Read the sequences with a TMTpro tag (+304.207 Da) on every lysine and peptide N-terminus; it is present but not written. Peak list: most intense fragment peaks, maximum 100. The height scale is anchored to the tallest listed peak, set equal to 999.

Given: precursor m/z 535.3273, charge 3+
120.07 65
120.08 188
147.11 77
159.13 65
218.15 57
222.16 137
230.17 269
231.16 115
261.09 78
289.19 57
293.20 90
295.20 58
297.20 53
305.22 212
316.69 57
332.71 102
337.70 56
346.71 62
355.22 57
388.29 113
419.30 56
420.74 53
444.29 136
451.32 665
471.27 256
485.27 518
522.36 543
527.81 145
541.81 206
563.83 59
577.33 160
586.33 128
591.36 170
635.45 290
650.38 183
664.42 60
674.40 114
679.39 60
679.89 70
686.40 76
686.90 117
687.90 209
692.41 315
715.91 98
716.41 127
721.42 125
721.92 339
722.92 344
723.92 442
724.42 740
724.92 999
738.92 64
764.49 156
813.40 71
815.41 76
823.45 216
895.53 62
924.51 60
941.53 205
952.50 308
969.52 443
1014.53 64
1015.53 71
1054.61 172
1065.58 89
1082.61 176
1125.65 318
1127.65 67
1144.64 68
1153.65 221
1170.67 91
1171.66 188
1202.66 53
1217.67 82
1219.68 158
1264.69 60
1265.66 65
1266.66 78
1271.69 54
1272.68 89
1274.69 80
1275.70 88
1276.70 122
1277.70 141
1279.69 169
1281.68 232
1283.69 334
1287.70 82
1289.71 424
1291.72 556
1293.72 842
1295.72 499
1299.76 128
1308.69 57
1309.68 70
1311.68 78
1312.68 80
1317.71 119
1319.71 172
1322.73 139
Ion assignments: 451.32 = y1 | 522.36 = y2 | 635.45 = y3 | 764.49 = y4 | 895.53 = y5 | 231.16 = b1(2+) | 355.22 = b3(2+) | 420.74 = b4(2+) | 969.52 = b5 | 485.27 = b5(2+) | 1082.61 = b6 | 541.81 = b6(2+) | 1153.65 = b7 | 577.33 = b7(2+) | 591.36 = b2-NH3 | 692.41 = b3-NH3 | 346.71 = b3-NH3(2+) | 823.45 = b4-NH3 | 952.50 = b5-NH3 | 1065.58 = b6-NH3 | 941.53 = a5 | 1054.61 = a6 | 1125.65 = a7 | 120.08 = imm. F | 305.22 = cleaved tag
Ranked matches: {"RFTMELAK": "almost certain"}
Calculated monoisotopic mass: 1602.9413 Da
Bonds covered: 6 of 7
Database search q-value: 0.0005
Protein: Glutamate dehydrogenase 1, mitochondrial (Glud1, P26443)
Protein positions: 204-211
Protein's organism: Mus musculus
Residues whose order the peaks leave open: F2-T3

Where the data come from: Species of origin: Mus musculus. Neocortex tissue fractions run on short gels, in-gel trypsin digestion, TMT 18-plex labelling, pooling, basic pH reverse phase fractionation, nano C18 LC-MS/MS (90 min gradient) in data-dependent HCD mode on an Orbitrap. Sample conditions: run type: fraction series; material: neocortex; fraction: basic pH fraction 20. The proteins had been digested by trypsin. Fragment spectra were generated by HCD and measured on Orbitrap Exploris 480.